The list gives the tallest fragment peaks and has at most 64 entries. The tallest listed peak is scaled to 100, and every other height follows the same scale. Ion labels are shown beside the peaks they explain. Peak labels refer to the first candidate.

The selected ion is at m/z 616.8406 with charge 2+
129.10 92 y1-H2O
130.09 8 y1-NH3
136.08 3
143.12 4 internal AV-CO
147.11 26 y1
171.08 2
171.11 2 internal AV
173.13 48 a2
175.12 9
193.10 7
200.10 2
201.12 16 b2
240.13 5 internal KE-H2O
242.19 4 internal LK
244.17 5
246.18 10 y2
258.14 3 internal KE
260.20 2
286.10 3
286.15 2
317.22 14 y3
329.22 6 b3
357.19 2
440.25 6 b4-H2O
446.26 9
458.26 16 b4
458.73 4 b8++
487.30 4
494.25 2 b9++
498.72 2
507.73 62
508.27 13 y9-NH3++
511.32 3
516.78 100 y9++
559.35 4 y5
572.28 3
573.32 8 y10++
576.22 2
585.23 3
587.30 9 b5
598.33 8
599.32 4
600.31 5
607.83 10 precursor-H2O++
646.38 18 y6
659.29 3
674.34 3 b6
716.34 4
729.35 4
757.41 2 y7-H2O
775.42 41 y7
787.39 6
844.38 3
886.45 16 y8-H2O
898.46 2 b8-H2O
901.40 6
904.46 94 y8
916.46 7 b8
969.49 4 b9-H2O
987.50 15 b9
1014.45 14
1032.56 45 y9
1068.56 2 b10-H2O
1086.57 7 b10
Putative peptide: SLKEESVE[Methyl]AVK 50%
Measured neutral mass: 1231.667 Da

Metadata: Organism(s): Homo sapiens. Experimental condition: material: laser-microdissected glomeruli from FFPE kidney allograft biopsy. Enzymatic digestion was performed using trypsin. The experiment used Orbitrap Fusion Lumos as its mass spectrometer.